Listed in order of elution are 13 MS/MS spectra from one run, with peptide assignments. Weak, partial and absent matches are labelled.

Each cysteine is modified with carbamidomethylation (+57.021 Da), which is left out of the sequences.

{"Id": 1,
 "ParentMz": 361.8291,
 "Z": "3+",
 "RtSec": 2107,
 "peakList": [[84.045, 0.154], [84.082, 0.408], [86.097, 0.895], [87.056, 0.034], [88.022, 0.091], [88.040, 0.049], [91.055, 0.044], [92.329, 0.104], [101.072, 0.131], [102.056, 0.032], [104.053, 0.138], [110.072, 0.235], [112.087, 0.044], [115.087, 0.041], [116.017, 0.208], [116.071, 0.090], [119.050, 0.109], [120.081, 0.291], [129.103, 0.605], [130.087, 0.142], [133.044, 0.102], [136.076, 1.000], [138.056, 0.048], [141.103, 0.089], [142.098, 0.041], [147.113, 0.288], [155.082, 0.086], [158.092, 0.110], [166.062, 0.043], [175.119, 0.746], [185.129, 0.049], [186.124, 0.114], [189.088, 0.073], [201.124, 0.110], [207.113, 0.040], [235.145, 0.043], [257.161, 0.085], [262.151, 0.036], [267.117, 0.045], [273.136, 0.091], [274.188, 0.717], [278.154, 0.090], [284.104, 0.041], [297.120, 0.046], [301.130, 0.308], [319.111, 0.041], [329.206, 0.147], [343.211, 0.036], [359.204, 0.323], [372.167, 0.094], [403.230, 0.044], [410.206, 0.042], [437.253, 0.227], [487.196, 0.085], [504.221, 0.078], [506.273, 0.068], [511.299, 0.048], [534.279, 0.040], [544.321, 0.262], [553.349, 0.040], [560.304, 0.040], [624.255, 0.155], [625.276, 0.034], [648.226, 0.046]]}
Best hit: YHADCYVR
Certainty: high, 99%
Fragment matches: y1 at 175.119, y2 at 274.188, y3 at 437.253, b2 at 301.130, b3 at 372.167, b4 at 487.196, y1-NH3 at 158.092, y2-NH3 at 257.161, a2 at 273.136, imm D at 88.040, imm H at 110.072, imm R-NH3 at 112.087, imm C(cam) at 133.044, imm Y at 136.076

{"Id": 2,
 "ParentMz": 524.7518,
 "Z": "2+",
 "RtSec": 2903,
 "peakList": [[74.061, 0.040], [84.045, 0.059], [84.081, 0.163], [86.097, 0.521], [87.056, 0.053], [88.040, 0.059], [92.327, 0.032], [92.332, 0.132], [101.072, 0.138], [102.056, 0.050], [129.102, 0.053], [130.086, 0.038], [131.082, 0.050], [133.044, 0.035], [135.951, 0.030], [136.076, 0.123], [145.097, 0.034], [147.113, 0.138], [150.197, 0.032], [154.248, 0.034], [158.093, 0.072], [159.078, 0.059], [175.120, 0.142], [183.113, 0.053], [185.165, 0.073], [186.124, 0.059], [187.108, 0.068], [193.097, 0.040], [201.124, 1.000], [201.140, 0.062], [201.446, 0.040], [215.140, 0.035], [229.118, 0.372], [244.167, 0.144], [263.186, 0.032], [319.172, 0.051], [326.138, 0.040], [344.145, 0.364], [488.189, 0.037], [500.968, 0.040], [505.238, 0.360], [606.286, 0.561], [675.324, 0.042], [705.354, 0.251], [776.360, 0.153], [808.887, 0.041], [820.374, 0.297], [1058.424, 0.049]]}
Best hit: DLDVTGESGR
Certainty: high, 99%
Fragment matches: y1 at 175.120, y3 at 319.172, y5 at 505.238, y6 at 606.286, y7 at 705.354, y8 at 820.374, b2 at 229.118, b3 at 344.145, y1-NH3 at 158.093, b3-H2O at 326.138, a1 at 88.040, a2 at 201.124, internal TG-CO at 131.082, internal TG at 159.078, imm T at 74.061, imm E-H2O at 84.045, imm L/I at 86.097, imm E at 102.056

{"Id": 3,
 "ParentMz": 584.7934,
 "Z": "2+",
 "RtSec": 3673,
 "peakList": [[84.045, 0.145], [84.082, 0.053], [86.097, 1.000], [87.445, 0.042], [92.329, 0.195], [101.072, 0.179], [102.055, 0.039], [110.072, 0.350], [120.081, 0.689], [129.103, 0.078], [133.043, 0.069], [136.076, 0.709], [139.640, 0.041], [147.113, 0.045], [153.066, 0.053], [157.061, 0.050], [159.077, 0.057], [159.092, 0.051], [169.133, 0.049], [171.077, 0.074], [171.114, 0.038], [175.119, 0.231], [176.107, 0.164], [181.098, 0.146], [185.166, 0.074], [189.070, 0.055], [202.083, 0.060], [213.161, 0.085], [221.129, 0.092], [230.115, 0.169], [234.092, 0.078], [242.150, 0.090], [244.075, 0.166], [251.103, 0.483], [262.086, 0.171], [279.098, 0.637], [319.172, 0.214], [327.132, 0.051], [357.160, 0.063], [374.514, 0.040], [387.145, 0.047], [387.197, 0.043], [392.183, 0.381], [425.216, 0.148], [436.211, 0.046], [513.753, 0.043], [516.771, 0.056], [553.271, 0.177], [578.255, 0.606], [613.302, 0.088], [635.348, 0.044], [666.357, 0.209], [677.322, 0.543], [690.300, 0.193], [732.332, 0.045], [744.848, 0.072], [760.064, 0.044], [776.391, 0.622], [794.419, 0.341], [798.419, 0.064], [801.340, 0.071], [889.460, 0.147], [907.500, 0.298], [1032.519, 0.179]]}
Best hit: CTIQLQSYR
Certainty: high, 99%
Fragment matches: y1 at 175.119, y3 at 425.216, y4 at 553.271, y5 at 666.357, y6 at 794.419, y7 at 907.500, b2 at 262.086, b2-H2O at 244.075, b3-H2O at 357.160, a1 at 133.043, a2 at 234.092, imm Q-NH3 at 84.045, imm L/I at 86.097, imm Q at 101.072, imm Y at 136.076

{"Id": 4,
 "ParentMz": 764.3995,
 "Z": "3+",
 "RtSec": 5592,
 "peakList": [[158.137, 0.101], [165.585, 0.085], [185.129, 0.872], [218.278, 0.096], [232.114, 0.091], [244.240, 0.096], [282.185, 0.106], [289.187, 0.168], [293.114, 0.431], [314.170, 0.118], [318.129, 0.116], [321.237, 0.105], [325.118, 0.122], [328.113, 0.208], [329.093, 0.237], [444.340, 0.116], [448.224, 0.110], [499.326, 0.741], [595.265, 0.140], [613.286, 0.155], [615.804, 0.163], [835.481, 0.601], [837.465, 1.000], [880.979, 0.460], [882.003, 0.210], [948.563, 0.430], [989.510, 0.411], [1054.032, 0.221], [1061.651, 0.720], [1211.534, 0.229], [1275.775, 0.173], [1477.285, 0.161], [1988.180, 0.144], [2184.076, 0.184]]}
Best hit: ALEGCSPDDATILLAHQPLAAK
Certainty: fairly high, 90%
Fragment matches: y3 at 289.187, y5 at 499.326, y8 at 835.481, y9 at 948.563, y10 at 1061.651, y12 at 1275.775, y16²⁺ at 837.465, y17²⁺ at 880.979, y19²⁺ at 989.510, y20²⁺ at 1054.032, b2 at 185.129, b3 at 314.170, internal PDD at 328.113, internal PDDATI at 613.286

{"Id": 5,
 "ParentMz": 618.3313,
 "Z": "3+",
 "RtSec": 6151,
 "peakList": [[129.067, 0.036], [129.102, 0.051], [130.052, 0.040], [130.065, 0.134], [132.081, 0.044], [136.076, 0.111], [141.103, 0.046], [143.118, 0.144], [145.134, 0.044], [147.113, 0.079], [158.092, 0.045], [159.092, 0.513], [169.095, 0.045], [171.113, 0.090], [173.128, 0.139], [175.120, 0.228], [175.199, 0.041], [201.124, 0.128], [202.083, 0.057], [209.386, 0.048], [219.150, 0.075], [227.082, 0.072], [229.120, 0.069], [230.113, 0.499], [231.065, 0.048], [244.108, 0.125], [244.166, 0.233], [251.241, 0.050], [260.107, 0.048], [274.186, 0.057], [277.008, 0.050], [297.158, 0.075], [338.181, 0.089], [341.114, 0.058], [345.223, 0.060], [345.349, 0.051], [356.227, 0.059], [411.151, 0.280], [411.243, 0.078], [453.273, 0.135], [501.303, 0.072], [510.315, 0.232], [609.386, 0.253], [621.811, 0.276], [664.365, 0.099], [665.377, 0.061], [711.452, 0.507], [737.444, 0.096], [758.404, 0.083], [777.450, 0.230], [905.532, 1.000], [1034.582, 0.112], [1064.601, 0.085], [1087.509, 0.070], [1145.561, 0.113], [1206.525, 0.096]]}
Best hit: WGFVESLEPAQVVHVR
Certainty: high, 99%
Fragment matches: y1 at 175.120, y2 at 274.186, y3 at 411.243, y4 at 510.315, y5 at 609.386, y6 at 737.444, y8 at 905.532, y8²⁺ at 453.273, y9 at 1034.582, b2 at 244.108, y1-NH3 at 158.092, internal PAQ at 297.158, imm W at 159.092
Looks chimeric with: GLSSLLYGSIPK (2+), giving y1 at 147.113, b2 at 171.113, y2 at 244.166, y5 at 501.303, y6 at 664.365, y7 at 777.450, y10 at 1064.601

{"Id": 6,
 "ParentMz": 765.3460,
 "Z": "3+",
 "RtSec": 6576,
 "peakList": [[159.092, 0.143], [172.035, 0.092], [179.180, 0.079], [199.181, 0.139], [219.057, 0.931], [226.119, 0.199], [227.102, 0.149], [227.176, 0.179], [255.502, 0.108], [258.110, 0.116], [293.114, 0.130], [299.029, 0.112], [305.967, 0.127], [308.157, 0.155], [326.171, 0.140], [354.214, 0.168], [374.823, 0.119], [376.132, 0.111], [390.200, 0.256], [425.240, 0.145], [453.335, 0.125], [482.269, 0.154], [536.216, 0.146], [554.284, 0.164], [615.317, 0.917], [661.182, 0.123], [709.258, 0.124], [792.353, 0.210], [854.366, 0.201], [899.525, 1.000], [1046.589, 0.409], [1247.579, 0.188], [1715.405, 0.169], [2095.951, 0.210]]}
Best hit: YEGWPEVVEMEGCIPQKQD
Certainty: low, 60%
Fragment matches: y3 at 390.200, y5 at 615.317, y5²⁺ at 308.157, b2 at 293.114, b4 at 536.216, internal PEV at 326.171, internal PQK at 354.214, internal PEVV at 425.240, internal PEVVE at 554.284, imm W at 159.092

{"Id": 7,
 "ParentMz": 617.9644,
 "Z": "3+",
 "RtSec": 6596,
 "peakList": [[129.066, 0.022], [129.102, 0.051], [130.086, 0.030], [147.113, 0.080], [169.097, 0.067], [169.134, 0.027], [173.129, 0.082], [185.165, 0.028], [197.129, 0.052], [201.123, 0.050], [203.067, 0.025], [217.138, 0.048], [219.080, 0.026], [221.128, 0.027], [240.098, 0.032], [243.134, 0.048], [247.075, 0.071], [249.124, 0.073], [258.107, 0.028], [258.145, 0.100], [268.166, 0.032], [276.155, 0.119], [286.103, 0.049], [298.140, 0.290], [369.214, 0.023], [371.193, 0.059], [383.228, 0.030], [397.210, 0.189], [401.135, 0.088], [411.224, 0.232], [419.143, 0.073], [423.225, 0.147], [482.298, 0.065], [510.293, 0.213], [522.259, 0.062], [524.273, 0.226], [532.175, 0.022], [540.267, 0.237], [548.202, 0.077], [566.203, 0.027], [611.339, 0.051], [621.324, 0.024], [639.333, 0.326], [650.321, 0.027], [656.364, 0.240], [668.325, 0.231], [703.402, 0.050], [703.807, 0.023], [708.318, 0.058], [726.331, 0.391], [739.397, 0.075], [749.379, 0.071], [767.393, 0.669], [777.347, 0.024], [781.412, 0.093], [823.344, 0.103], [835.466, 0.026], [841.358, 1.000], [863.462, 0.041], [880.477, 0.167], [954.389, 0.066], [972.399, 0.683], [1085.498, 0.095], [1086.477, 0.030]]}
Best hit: VPAELEQIMDSDTFEK
Certainty: high, 99%
Fragment matches: y1 at 147.113, y2 at 276.155, y3 at 423.225, y4 at 524.273, y6 at 726.331, y7 at 841.358, y8 at 972.399, b2 at 197.129, b3 at 268.166, b4 at 397.210, b5 at 510.293, b6 at 639.333, b7 at 767.393, b8 at 880.477, y1-H2O at 129.102, y1-NH3 at 130.086, y2-H2O at 258.145, y6-H2O at 708.318, y7-H2O at 823.344, y8-H2O at 954.389, b6-H2O at 621.324, b7-H2O at 749.379, a2 at 169.134, a4 at 369.214, a5 at 482.298, a6 at 611.339, a7 at 739.397, internal PA at 169.097, internal DS at 203.067, internal MD-CO at 219.080, internal TF-CO at 221.128, internal EQ-H2O at 240.098, internal EL at 243.134, internal MD at 247.075, internal TF at 249.124, internal EQ at 258.107, internal PAE at 298.140, internal LEQ at 371.193, internal PAEL at 411.224, internal DSDT at 419.143, internal PAELE at 540.267, internal PAELEQ at 668.325

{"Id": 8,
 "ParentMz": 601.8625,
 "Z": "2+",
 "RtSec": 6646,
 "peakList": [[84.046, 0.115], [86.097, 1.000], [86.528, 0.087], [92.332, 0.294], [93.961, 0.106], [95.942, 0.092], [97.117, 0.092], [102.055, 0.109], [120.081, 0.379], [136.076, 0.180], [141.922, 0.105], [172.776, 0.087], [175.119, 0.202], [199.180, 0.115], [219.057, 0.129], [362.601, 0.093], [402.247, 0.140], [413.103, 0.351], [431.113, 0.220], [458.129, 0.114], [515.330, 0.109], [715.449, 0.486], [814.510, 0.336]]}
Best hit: TSSLVSLLGIGR
Certainty: fairly high, 90%
Fragment matches: y1 at 175.119, y4 at 402.247, y5 at 515.330, y7 at 715.449, y8 at 814.510, imm L/I at 86.097

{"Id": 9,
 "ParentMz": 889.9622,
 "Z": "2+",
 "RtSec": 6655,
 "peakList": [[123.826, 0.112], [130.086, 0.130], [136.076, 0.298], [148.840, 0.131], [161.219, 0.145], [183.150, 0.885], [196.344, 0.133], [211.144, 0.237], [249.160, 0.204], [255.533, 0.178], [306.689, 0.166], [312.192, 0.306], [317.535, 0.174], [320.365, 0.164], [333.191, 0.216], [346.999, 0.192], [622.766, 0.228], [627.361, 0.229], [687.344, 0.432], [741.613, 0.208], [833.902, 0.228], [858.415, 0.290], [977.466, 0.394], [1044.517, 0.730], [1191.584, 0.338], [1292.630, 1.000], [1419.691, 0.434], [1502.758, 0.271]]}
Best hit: LYPITFSVGNPQEWK
Certainty: high, 99%
Fragment matches: y2 at 333.191, y5 at 687.344, y7 at 858.415, y9 at 1044.517, y10 at 1191.584, y11 at 1292.630, y13 at 1502.758, y1-NH3 at 130.086, a2 at 249.160, internal PI-CO at 183.150, internal PI at 211.144, internal PIT at 312.192, imm Y at 136.076

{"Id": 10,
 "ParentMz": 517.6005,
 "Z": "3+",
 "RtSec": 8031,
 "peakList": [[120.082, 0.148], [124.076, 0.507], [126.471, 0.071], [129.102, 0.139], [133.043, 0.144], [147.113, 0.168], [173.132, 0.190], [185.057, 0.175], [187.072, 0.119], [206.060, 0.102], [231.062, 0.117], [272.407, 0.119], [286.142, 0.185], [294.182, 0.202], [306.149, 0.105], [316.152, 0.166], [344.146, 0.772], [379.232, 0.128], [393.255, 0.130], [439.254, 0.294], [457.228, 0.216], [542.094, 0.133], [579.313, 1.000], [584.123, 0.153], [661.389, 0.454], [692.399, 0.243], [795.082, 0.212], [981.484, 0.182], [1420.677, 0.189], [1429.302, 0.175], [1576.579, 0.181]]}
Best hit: DDIIICEIGEVFK
Certainty: high, 99%
Fragment matches: y1 at 147.113, y2 at 294.182, y3 at 393.255, y5 at 579.313, y6 at 692.399, b2 at 231.062, b3 at 344.146, b4 at 457.228, y1-H2O at 129.102, a3 at 316.152, internal GE at 187.072, internal GEV at 286.142, imm F at 120.082, imm C(cam) at 133.043

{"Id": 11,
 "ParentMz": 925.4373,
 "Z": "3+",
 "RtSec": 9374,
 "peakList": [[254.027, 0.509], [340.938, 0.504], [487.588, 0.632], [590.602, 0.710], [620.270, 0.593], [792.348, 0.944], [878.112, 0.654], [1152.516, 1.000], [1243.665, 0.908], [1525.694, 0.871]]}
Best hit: FCCVDVLEILPYLSCLTASDQDR
Certainty: low, 60%
Fragment matches: y5 at 620.270, y7 at 792.348, y10 at 1152.516, y13 at 1525.694

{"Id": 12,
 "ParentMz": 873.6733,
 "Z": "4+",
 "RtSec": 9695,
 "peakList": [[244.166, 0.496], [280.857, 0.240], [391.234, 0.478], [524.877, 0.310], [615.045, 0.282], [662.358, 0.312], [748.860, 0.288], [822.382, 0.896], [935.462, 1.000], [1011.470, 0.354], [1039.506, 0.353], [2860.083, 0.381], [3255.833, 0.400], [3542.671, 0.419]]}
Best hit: CTLEAGAMTFHYIIEQGVCYLVLCEAAFPK
Certainty: low, 60%
Fragment matches: y2 at 244.166, y3 at 391.234, y6 at 662.358, y7 at 822.382, y8 at 935.462, b18²⁺ at 1011.470

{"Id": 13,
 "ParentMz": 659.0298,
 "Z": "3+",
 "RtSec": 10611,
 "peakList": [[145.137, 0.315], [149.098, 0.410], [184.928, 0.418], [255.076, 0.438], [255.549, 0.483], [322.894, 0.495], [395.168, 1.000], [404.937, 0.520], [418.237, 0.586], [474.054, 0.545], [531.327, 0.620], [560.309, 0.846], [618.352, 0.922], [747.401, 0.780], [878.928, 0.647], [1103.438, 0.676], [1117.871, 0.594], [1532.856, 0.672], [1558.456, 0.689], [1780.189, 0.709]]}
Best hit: EALVFVLIDEVESLTAAR
Certainty: fairly high, 90%
Fragment matches: y4 at 418.237, y5 at 531.327, y6 at 618.352, y7 at 747.401, b5 at 560.309

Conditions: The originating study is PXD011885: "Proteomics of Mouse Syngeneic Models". Source organism: Mus musculus. Ten commonly used mouse syngeneic tumor models were characterised by proteomics, alongside genomics and transcriptomics, to compare them with human tumors for immuno-oncology model selection. Cells grown in vitro and tumors grown in immunocompetent strain-matched mice were split into membrane-enriched and soluble fractions. These runs are membrane fractions, one per model. Lysis in 100 mM sodium carbonate; 20,000 g pellet as membrane fraction solubilised in RIPA; FASP digestion with trypsin/LysC; nano-LC C18 EASY-Spray column on Q Exactive, label-free (LFQ). Peptides were generated by digestion with trypsin. Instrument: Q Exactive, HCD.